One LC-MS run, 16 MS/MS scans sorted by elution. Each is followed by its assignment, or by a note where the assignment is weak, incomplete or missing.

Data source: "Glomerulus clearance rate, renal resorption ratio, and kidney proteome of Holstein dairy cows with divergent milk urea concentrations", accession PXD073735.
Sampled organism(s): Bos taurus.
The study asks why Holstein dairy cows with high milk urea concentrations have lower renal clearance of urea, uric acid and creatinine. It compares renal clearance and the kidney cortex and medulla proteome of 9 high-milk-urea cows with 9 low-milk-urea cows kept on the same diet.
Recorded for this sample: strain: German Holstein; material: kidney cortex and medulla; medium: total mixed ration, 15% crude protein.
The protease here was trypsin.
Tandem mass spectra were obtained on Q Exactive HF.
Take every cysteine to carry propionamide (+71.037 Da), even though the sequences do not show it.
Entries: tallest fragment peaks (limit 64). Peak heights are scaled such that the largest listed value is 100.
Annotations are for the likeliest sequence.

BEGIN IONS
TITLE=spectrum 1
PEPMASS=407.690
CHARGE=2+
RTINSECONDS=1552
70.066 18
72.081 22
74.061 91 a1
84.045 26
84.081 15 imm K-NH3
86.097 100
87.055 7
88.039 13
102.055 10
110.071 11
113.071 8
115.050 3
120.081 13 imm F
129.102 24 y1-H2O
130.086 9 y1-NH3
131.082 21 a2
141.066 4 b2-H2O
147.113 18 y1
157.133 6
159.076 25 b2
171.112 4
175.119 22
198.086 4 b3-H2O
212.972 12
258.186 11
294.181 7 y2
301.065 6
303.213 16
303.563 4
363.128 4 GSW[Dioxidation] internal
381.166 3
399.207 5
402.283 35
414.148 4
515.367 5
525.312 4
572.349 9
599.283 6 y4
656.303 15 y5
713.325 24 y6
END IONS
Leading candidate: TGGSW[Dioxidation]FK
P(correct): 0.90
Protein: Sodium/potassium-transporting ATPase subunit beta (ATP1B1, G3MWR4) | Order not fixed by the main ion series: S4-W5

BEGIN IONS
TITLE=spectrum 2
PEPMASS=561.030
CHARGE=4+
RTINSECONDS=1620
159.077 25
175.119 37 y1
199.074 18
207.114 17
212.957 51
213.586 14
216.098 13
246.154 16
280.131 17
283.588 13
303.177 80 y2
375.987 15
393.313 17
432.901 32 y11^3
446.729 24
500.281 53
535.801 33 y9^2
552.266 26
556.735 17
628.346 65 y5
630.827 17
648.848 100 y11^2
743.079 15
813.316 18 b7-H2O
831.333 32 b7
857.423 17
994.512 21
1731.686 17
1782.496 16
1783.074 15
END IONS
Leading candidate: QCVENADLPEGEKKPIDQR isolated at M+1
P(correct): 0.90
Protein: 26S proteasome non-ATPase regulatory subunit 1 (PSMD1, A0AAA9TQK0) | Order not fixed by the main ion series: Q1-D7, P9-E10, G11-K14, P15-D17

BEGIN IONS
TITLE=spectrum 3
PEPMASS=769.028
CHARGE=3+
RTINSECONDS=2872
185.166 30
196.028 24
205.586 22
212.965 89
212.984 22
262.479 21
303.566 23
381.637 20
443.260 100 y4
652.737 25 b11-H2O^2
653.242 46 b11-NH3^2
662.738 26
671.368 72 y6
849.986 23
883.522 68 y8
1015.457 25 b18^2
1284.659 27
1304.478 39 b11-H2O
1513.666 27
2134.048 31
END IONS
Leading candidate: EM[Oxidation]EEERTDDNGVLVLDPAQK isolated at M+1
P(correct): 0.60

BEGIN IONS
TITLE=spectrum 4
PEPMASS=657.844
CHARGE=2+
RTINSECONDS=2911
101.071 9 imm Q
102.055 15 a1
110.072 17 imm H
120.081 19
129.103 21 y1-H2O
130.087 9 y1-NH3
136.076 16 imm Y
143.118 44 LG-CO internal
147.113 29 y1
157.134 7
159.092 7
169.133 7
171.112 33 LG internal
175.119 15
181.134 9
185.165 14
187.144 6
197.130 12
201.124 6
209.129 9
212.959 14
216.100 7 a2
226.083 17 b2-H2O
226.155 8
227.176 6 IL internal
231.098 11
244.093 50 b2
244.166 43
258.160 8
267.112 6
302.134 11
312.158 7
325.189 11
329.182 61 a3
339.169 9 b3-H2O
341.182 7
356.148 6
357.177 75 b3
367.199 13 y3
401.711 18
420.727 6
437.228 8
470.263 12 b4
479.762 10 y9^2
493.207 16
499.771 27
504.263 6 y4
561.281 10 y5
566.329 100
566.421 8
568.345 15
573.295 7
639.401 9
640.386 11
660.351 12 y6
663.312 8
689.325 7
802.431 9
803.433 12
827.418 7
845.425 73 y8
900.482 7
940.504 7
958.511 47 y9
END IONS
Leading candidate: [Formyl]-TNILGQVGHGYK
P(correct): 0.85
Protein: Short/branched chain specific acyl-CoA dehydrogenase, mitochondrial (ACADSB, Q5EAD4) | Order not fixed by the main ion series: T1-N2, G5-Q6, G10-Y11

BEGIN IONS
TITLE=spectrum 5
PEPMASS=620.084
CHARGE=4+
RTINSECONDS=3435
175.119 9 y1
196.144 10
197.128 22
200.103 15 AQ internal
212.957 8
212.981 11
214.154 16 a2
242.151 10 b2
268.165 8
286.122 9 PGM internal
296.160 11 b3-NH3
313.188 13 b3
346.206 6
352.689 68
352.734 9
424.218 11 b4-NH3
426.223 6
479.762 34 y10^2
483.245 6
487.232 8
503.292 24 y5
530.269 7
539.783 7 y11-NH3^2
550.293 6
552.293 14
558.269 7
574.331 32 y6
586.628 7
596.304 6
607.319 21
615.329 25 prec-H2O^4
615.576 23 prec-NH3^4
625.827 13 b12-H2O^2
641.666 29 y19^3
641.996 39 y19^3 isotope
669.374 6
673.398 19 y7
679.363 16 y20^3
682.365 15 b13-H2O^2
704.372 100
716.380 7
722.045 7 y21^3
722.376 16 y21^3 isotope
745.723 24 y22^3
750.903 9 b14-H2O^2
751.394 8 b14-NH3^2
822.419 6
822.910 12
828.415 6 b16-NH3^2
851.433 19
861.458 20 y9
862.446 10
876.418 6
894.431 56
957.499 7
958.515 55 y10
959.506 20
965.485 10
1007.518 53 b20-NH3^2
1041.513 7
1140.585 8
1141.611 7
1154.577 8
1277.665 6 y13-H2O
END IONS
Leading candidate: QLAQIGDRLEGSIHPGMVAGLASR isolated at M+1
P(correct): 0.90
Protein: BH3-interacting domain death agonist (BID, F6QP63) | Order not fixed by the main ion series: Q1-L2, G6-H14, G16-M17, G20-S23

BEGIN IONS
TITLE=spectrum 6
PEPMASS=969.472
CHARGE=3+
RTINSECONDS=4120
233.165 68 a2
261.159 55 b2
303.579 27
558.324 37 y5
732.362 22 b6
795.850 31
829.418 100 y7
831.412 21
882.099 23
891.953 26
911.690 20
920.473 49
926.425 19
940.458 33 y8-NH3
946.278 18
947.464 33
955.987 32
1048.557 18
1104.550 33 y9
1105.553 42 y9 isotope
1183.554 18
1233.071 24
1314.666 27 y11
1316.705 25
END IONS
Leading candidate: FILDGWHEM[Oxidation]DSKNPLFQPCPSLNK isolated at M+3
P(correct): 0.65
Alternative assignments: FILDGW[Oxidation]HEMDSKNPLFQPCPSLNK isolated at M+3 (0.15); FILDGWHEM[Oxidation]DSKN[Deamidated]PLFQPCPSLNK isolated at M+2 (0.05)

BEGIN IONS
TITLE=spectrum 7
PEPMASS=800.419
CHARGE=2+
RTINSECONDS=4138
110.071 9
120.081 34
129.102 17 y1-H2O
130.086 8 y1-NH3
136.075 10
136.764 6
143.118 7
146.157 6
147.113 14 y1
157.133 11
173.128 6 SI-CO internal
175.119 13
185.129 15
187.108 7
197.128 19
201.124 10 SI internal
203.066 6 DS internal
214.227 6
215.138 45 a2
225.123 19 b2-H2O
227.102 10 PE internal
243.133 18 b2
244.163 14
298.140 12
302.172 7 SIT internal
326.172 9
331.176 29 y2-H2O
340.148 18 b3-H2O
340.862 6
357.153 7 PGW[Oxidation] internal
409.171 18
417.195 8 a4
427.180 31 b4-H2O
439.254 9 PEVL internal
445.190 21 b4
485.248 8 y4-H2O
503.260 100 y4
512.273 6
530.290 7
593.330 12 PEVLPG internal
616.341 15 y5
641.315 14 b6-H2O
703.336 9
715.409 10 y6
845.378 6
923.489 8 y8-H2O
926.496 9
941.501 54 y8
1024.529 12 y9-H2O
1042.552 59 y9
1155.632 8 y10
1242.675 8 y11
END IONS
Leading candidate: ELDSITPEVLPGW[Oxidation]K
P(correct): 0.50
Alternative assignments: ELDSITPEVLP[Oxidation]GWK (0.20)

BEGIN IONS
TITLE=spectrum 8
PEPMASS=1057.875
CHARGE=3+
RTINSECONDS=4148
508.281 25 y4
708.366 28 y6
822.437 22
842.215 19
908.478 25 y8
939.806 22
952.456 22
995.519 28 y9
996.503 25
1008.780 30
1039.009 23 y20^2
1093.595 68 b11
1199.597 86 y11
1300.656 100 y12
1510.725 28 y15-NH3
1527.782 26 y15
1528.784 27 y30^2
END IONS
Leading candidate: LAQGKPVGQDVPYAAM[Oxidation]GGLTGFSSLAEGYIR isolated at M+2
P(correct): 0.90
Order not fixed by the main ion series: A2-V11, P12-M16, G17-L19, G21-F22, S24-L25, A26-E27, G28-R31

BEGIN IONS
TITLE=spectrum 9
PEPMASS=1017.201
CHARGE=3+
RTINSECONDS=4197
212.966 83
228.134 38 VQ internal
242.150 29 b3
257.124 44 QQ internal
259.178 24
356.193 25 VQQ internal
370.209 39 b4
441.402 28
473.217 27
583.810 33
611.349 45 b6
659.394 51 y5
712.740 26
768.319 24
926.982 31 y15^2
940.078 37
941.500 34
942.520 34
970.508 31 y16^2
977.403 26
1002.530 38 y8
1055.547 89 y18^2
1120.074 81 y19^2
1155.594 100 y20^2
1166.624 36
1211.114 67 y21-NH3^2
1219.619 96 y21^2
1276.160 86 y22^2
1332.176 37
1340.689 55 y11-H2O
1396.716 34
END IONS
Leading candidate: AAVQQLQAEGLSPLFHQLDIDDRQSIR isolated at M+1
P(correct): 0.90
Protein: Carbonyl reductase [NADPH] 1 (CBR1, Q3SZD7) | Order not fixed by the main ion series: A1-V3, G10-L11, P13-D19, I20-D22, R23-R27

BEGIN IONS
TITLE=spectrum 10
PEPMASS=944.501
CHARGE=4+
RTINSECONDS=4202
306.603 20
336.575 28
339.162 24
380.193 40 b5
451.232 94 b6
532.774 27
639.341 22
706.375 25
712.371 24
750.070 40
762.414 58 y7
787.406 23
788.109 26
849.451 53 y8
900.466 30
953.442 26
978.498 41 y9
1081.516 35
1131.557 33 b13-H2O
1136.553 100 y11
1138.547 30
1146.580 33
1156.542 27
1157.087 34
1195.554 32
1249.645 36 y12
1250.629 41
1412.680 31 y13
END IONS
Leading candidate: GPPGAAPSATQITVVLPHSSHQLLYLGTESGNVFAVR isolated at M+3
P(correct): 0.50
Alternative assignments: GPPGAAPSATQITVVLPHSSHQ[Deamidated]LLYLGTESGNVFAVR isolated at M+2 (0.05)

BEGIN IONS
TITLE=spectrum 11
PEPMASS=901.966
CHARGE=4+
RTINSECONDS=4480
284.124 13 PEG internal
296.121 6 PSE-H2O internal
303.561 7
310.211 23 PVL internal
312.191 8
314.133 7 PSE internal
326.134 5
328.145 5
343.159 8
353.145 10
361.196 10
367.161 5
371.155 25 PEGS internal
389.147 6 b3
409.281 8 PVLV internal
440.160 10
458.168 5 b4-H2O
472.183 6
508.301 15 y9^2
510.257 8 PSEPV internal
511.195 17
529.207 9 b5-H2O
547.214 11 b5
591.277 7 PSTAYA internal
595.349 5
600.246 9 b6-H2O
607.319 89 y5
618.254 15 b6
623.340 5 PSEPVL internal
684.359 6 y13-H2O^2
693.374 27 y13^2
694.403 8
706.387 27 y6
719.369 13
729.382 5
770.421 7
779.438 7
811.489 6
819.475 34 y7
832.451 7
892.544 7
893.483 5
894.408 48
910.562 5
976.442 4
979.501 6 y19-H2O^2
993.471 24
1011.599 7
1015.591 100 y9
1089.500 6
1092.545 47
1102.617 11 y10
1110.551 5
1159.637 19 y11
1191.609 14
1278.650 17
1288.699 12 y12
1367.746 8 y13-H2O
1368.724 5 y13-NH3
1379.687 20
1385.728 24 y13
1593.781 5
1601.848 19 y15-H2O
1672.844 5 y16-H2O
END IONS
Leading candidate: EMQSAAPSEPVLFLKPSTAYAPEGSPVLVPAYTR isolated at M+1
P(correct): 0.90
Protein: Oxaloacetate tautomerase FAHD1, mitochondrial (FAHD1, Q2HJ98) | Order not fixed by the main ion series: E1-Q3, S4-A5, P7-A21, P26-V27, P30-R34

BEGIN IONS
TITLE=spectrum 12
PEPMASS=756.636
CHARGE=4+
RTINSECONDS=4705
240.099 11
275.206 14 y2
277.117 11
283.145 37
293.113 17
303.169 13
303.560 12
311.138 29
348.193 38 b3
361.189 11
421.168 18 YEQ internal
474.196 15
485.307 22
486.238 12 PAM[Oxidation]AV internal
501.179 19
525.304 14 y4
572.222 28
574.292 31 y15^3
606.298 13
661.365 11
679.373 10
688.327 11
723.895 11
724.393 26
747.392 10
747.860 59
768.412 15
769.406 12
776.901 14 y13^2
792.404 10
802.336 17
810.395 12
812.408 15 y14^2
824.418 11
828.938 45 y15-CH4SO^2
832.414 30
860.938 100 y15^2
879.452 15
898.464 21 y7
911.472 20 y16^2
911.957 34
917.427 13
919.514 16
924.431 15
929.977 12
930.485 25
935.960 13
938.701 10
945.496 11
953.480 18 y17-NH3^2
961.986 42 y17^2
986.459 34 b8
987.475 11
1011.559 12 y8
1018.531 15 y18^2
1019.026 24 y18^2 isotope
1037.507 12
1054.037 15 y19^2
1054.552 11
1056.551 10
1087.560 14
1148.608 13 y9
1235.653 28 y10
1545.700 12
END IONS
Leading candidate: ALYFYEQAITTPAM[Oxidation]AVSHIMLESYKK isolated at M+2
P(correct): 0.99
Protein: COP9 signalosome complex subunit 3 (COPS3, A6H7B5) | Order not fixed by the main ion series: A1-Y3, F4-Q7, M14-V16, M20-E22, S23-Y24

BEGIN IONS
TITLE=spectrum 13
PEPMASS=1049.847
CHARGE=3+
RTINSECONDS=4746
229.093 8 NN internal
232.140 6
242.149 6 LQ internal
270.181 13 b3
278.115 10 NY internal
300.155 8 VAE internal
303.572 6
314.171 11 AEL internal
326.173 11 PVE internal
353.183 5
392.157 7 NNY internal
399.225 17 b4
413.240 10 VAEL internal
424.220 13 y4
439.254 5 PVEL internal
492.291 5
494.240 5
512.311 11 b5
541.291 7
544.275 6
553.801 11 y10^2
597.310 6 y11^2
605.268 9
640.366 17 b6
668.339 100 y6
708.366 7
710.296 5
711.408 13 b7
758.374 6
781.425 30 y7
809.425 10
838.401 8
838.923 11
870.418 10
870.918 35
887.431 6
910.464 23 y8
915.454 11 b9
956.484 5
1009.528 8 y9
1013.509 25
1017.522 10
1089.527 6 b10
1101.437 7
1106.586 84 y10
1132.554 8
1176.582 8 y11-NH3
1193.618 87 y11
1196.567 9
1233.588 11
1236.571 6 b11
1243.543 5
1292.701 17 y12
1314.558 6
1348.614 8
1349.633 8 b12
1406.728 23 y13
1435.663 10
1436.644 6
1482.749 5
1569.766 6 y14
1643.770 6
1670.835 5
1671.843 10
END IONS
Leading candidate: VVAELQAGM[Oxidation]CFINNYNVSPVELPFGGYK isolated at M+1
P(correct): 0.65
Alternative assignments: VVAELQAGM[Oxidation]CFIN[Deamidated]NYNVSPVELPFGGYK (0.15); VVAELQAGM[Oxidation]CFINN[Deamidated]YNVSPVELPFGGYK (0.10)
Protein: 4-trimethylaminobutyraldehyde dehydrogenase (ALDH9A1, Q2KJH9)

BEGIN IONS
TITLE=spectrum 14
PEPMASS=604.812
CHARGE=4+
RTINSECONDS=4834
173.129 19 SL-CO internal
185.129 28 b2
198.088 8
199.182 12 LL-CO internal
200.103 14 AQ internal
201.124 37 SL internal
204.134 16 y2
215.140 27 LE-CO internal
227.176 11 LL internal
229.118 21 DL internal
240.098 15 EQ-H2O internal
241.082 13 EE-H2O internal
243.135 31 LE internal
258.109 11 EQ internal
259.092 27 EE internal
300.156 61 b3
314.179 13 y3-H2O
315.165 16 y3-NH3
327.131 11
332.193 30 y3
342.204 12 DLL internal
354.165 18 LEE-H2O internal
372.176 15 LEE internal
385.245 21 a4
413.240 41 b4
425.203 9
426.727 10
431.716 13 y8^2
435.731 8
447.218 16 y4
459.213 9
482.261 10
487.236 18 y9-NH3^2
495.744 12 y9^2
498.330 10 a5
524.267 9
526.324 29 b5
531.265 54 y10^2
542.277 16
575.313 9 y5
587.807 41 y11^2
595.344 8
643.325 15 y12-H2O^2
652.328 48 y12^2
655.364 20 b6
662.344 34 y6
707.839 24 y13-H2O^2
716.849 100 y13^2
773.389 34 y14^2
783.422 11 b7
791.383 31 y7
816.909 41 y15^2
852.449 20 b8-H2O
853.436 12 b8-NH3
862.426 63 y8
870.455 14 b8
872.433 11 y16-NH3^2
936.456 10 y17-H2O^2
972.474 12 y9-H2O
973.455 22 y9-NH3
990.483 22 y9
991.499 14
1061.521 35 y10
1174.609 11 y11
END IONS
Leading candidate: LADLLEQSLEELAQAESKDQGK isolated at M+1
P(correct): 0.99
Protein: 2-aminomuconic semialdehyde dehydrogenase (ALDH8A1, Q0P5F9) | Order not fixed by the main ion series: L1-A2, G21-K22

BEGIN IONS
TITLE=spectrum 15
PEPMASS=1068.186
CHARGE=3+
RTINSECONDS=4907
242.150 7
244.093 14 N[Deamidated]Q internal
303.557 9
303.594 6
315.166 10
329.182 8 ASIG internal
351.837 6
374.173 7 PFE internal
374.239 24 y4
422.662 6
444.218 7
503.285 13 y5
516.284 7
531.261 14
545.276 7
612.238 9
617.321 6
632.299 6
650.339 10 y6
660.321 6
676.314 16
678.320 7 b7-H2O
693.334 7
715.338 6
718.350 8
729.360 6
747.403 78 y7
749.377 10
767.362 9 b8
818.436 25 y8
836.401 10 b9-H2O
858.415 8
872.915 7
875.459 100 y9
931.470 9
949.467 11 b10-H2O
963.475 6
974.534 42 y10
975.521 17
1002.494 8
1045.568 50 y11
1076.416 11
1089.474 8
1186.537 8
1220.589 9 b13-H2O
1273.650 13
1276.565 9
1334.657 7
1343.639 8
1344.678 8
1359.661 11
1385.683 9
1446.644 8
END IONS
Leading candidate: SAFGFSVASIGDVN[Deamidated]QDGFQDIAVGAPFEGLGK isolated at M+1
P(correct): 0.45
Alternative assignments: SAFGFSVASIGDVNQDGFQ[Deamidated]DIAVGAPFEGLGK isolated at M+1 (0.20); SAFGFSVASIGDVNQDGFQDIAVGAPFEGLGK isolated at M+2 (0.15); SAFGFSVASIGDVNQ[Deamidated]DGFQDIAVGAPFEGLGK isolated at M+1 (0.10)
Protein: Integrin alpha-3 (ITGA3, F1MMS9)

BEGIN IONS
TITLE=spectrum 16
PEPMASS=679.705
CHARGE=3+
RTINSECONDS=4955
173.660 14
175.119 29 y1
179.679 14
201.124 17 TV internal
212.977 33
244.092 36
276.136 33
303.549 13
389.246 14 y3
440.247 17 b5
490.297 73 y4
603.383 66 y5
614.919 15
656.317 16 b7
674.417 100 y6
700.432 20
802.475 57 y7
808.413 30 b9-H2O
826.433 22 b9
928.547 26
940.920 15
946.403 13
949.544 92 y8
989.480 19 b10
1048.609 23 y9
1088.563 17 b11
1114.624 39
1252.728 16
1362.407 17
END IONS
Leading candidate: PATVASELGYVFQAITLTR
P(correct): 0.99
Protein: Uroporphyrinogen decarboxylase (UROD, A0AAA9RWR1) | Termini: one end was not made by the enzyme | Order not fixed by the main ion series: P1-A5, S6-E7, L8-G9, L17-T18